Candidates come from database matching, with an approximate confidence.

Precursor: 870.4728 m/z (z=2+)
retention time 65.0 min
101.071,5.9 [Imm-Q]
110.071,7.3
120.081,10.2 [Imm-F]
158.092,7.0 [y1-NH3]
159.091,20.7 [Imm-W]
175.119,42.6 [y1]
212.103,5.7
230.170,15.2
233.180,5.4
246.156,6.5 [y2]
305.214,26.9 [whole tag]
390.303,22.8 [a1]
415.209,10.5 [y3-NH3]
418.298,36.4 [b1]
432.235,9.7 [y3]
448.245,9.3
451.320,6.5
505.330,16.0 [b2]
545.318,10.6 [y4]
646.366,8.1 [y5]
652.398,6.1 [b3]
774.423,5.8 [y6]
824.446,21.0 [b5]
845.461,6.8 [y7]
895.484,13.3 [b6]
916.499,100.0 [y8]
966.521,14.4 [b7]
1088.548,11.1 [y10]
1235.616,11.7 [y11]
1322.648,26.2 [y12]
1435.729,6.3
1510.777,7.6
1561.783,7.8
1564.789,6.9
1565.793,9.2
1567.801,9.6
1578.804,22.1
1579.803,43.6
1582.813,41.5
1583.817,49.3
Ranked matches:
  [TMTpro]-LSFGDAAQTLWAR (near certain)
Molecular formula: C73[13C]7H123N19[15N]2O22
Monoisotopic mass: 1738.9327 Da
Error: -1.0 ppm
Explained intensity: 64%
Bonds covered: 11 of 12
Protein: Disco-interacting protein 2 homolog B (DIP2B, Q9P265)
Residues: 1422-1434
Species: Homo sapiens
Residues whose order the peaks leave open: G4-D5

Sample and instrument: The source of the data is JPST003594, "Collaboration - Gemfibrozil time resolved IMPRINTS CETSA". Origin (species): Homo sapiens. Conditions of this sample: strain: PC3; fraction: 18. The peptides come from proteins digested with trypsin. Instrument: Q Exactive, HCD.